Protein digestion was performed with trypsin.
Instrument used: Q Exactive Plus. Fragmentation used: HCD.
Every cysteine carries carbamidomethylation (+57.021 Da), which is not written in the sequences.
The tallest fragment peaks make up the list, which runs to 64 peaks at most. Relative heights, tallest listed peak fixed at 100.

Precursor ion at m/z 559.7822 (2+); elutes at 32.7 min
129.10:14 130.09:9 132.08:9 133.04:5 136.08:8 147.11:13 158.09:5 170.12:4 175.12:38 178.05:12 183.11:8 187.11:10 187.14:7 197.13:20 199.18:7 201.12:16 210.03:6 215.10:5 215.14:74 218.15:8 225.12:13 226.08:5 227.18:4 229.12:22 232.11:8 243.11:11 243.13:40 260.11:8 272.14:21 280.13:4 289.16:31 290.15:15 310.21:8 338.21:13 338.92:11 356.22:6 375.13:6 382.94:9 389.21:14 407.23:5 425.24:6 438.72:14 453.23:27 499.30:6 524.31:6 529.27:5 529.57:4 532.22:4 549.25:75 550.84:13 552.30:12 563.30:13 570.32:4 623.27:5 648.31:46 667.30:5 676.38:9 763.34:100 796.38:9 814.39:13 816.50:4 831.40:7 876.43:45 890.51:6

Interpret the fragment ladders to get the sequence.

The precursor has m/z 559.7822 and charge 2+, which gives a neutral mass of 1117.550 Da.

The y series is read from the C-terminus and starts from water plus a proton (19.018):
y1 175.12: +156.10 = R
y2 290.15: +115.03 = D
y3 389.21: +99.06 = V
y4 549.25: +160.04 = C(+57.02)
y5 648.31: +99.06 = V
y6 763.34: +115.03 = D
y7 876.43: +113.09 = L/I
From the final y ion to the full peptide (MH+): 242.13 = a gap, perhaps E + L/I, or K + N

In the b series, reading runs from the N-terminus and begins at a proton (1.007):
b2 243.13: +242.12 = a gap, perhaps E + L/I, or K + N
b3 356.22: +113.09 = L/I
b5 570.32: +214.10 = a gap, perhaps D + V

These steps get as far as [242.12 Da]LDVCVDR, leaving the gaps open. I and L are not distinguished.

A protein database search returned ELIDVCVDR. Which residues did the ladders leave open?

- EL: calculated 242.127, observed 242.12
Total: 1117.544 Da calculated, 1117.550 Da from the precursor.

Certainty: 90%
Assigned peaks: 763.34: y6 | 549.25: y4 | 215.14: a2 | 648.31: y5 | 876.43: y7 | 243.13: b2 | 175.12: y1 | 453.23: b4-H2O | 229.12: ID internal | 272.14: y2-H2O | 201.12: ID-CO internal | 290.15: y2 | 389.21: y3 | 438.72: y7++ | 338.21: b3-H2O | 225.12: b2-H2O | 552.30: b5-H2O | 187.11: DV-CO internal | 232.11: VC-CO internal | 260.11: VC internal | 199.18: LI-CO internal | 375.13: DVC internal | 356.22: b3 | 215.10: DV internal | 158.09: y1-NH3 | 133.04: imm. C(cam) | 532.22: y4-NH3 | 227.18: LI internal | 570.32: b5